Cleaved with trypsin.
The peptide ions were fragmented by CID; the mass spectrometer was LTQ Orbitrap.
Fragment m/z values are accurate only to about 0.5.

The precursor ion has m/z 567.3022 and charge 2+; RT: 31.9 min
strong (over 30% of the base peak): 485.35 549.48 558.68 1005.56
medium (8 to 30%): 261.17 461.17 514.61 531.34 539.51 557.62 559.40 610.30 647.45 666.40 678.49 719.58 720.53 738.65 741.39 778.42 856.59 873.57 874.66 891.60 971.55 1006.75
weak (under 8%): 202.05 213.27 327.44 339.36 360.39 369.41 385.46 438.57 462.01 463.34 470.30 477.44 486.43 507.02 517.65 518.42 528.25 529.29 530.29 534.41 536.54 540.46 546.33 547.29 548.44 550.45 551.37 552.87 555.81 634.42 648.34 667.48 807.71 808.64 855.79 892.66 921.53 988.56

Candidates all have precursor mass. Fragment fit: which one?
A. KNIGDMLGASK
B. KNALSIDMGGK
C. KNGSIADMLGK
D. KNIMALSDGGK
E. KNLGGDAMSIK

The answer is D. b and y ions matched to peaks: 4 for A, 6 for B, 3 for C, 8 for D and 6 for E.

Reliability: almost certain, 99%
Labelled peaks:
m/z 261.17: y3
m/z 339.36: b3-NH3
m/z 463.34: y5
m/z 470.30: b4-NH3
m/z 485.35: b10-H2O(2+)
m/z 558.68: precursor-H2O(2+)
m/z 647.45: y7
m/z 648.34: y7+i
m/z 778.42: y8
m/z 856.59: b8-NH3
m/z 873.57: b8
m/z 874.66: b8+i
m/z 891.60: y9
m/z 892.66: y9+i
m/z 988.56: y10-NH3
m/z 1005.56: y10
m/z 1006.75: y10+i